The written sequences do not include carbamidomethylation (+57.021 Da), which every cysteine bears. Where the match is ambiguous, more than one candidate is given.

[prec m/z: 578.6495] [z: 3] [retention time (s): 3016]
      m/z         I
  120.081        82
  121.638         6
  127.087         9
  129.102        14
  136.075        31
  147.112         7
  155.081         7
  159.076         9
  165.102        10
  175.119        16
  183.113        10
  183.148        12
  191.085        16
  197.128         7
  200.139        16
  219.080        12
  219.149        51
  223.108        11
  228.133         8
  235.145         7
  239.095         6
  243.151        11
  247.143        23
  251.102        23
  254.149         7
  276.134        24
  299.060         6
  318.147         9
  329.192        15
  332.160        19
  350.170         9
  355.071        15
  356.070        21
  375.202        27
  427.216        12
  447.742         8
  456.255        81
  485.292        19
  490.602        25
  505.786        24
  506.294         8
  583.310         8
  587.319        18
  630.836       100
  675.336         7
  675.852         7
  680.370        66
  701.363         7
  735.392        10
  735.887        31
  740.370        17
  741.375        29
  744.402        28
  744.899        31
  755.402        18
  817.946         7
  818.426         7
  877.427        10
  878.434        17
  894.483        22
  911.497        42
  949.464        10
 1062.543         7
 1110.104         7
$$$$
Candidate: VFQVSYVPLTDRPGR (99%)
Molecular formula: C79H124N22O22 | Monoisotopic mass: 1732.9261 Da | Precursor mass error: +0.4 ppm | Intensity explained: 72% | Bond coverage: 10 of 14 | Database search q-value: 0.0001 | Protein's organism: Aspergillus brasiliensis | Precursor neutral mass: 1732.927 Da | Order not fixed by the main ion series: V1-F2, P8-L9, T10-D11, P13-G14
Annotation: [(120.08, "imm. F"), (127.09, "PG-CO internal"), (136.08, "imm. Y"), (155.08, "PG internal"), (165.10, "y3(2+)"), (175.12, "y1"), (197.13, "VP internal"), (200.14, "QV-CO internal"), (219.15, "a2"), (223.11, "SY-CO internal"), (228.13, "QV internal"), (243.15, "y4(2+)"), (247.14, "b2"), (251.10, "SY internal"), (276.13, "FQ internal"), (329.19, "y3"), (332.16, "VSY-H2O internal"), (350.17, "VSY internal"), (375.20, "b3"), (427.22, "PLTD internal"), (447.74, "y8-NH3(2+)"), (456.26, "y8(2+)"), (485.29, "y4"), (505.79, "y9(2+)"), (587.32, "y10(2+)"), (630.84, "y11(2+)"), (680.37, "y12(2+)"), (701.36, "y6"), (735.39, "y13-H2O(2+)"), (735.89, "y13-NH3(2+)"), (744.40, "y13(2+)"), (744.90, "y13(2+)+i"), (894.48, "y8-NH3"), (911.50, "y8")]

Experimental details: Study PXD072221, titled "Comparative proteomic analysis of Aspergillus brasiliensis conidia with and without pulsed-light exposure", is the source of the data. The analysed material came from Aspergillus brasiliensis CBS 101740. Recorded for this sample: strain: CBS 101740; material: conidia; treatment: pulsed light; dose: 1.24 J/cm2. Proteolysis: trypsin. Recorded on Q Exactive HF.